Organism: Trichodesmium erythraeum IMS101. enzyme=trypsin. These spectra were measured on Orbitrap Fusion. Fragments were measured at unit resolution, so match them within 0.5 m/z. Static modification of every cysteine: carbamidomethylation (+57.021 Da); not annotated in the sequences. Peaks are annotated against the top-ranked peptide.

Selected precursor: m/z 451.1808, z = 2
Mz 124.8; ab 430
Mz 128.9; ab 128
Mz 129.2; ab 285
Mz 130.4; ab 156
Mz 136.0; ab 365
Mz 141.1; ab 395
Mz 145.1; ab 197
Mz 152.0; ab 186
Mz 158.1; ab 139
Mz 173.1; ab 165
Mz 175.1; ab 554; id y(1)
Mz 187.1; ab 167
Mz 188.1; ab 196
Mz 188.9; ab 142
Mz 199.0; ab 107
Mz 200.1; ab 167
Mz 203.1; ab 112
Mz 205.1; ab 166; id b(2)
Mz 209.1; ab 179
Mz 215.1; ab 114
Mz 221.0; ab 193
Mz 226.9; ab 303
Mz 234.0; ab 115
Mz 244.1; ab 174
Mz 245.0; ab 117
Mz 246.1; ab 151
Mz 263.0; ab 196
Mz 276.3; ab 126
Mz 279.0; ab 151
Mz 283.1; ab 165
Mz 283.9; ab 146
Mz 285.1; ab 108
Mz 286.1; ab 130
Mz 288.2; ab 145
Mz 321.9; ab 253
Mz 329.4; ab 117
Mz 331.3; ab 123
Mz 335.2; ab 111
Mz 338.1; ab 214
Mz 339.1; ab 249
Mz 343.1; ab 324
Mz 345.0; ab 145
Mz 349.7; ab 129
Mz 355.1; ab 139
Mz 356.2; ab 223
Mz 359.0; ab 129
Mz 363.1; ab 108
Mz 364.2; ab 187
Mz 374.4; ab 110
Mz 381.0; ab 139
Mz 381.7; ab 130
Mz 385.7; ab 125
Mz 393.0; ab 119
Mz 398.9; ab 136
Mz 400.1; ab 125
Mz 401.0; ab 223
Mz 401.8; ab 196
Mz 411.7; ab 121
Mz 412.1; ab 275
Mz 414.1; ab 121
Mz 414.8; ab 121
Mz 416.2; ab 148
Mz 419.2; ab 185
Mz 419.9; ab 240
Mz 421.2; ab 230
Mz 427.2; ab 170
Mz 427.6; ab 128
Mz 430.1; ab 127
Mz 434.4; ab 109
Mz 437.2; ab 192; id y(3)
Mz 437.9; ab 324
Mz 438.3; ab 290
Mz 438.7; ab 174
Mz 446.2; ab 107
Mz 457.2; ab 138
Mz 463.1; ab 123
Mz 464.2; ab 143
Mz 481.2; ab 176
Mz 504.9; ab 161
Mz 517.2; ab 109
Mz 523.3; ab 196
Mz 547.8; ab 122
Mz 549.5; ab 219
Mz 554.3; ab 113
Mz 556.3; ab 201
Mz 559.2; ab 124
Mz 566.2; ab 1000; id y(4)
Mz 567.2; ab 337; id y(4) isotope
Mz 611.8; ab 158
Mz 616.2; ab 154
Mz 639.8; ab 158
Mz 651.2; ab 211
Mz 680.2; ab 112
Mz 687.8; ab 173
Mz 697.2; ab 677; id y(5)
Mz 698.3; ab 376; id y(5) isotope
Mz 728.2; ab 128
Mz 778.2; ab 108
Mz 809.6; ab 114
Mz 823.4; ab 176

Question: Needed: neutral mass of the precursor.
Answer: Neutral mass: 900.347 Da; formula: (m/z − 1.00728) × 2.

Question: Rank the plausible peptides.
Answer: GM[+15.9949]MEFDR (very strong)

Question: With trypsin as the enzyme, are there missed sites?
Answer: The peptide contains none.

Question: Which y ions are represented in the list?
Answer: y1, y3, y4 and y5.